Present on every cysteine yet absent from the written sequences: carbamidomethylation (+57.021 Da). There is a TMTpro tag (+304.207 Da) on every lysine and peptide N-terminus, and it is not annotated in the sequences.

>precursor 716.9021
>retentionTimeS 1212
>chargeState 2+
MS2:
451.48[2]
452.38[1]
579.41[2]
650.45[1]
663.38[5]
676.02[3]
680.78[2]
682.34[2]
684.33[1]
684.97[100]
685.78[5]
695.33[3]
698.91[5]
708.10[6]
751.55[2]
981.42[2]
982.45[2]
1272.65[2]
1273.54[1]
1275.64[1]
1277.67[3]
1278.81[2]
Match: M[Oxidation]TETAQK
Chance of being right: 90%
PTMs: oxidation on M1
Calculated monoisotopic mass: 1431.7889 Da
Mass error: +0.5 ppm
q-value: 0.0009
Source protein: F-BAR domain only protein 2 (FCHO2, Q0JRZ9)
Neutral mass: 1431.790 Da
Stretches of unproven order: M1-E3
Fragment assignments:
y1 451.48
y2 579.41
y3 650.45
b3 682.34
precursor-H2O²⁺ 708.10

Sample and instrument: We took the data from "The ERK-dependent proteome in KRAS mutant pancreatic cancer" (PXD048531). This one is from Homo sapiens. Urea lysis, reduction/alkylation, LysC/trypsin digestion, TMTpro 16-plex labelling, high-pH RP fractionation (24 proteome fractions; Fe-NTA then TiO2 phosphoenrichment), nanoLC C18 120 min on Orbitrap Fusion Lumos, SPS-MS3 for proteome, HCD MS2 for phosphoproteome. Sample details: material: cultured cells; health: pancreatic ductal adenocarcinoma (KRAS mutant); extract: total peptides (global proteome); multiplexed conditions: SCH772984 1 uM vs vehicle (DMSO), 1 h and 24 h; fraction: 16. Enzyme: trypsin. How were the spectra acquired? On Orbitrap Fusion Lumos, using CID. Fragment m/z values are accurate only to about 0.5.